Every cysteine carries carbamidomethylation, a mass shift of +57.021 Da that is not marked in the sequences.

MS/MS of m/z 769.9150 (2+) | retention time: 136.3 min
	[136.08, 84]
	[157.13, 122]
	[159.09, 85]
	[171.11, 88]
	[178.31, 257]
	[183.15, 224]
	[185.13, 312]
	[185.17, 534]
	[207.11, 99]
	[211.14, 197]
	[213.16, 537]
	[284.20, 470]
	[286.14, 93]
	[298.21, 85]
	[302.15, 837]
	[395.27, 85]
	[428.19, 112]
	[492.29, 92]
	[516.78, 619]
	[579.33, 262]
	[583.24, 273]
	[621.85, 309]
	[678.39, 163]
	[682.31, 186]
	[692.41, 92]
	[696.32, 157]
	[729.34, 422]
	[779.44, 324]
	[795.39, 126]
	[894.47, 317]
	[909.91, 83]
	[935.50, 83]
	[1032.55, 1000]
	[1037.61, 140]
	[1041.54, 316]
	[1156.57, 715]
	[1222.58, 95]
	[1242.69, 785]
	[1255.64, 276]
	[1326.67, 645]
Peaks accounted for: 492.29 -> y4, 579.33 -> y5, 692.41 -> y6, 779.44 -> y7, 894.47 -> y8, 1041.54 -> y9, 1156.57 -> y10, 1255.64 -> y11, 1326.67 -> y12, 213.16 -> b2, 284.20 -> b3, 185.17 -> a2, 286.14 -> int(AVD)
Proposed peptides:
- IVAVDFDSISGRIF - near certain
Modified residues: none
Molecular formula: C71H111N17O21
Theoretical neutral mass: 1537.8140 Da
Explained intensity: 40%
Bond coverage: 9 of 13
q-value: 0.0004
Protein: Low-density lipoprotein receptor-related protein 2 (LRP2, P98164)
Location: 1468-1481
Residues the ladder does not order: I1-V2, G11-F14

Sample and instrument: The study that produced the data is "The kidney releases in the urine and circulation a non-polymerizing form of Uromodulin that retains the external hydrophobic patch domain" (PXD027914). The sample under study is from Homo sapiens. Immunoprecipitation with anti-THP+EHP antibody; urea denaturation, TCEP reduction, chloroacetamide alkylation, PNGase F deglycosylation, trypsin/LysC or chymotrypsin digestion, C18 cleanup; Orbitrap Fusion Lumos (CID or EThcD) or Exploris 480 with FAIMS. Sample details: method: Orbitrap Fusion Lumos, chymotrypsin digest, EThcD. The enzyme used for digestion was chymotrypsin. MS2 fragmentation method: HCD.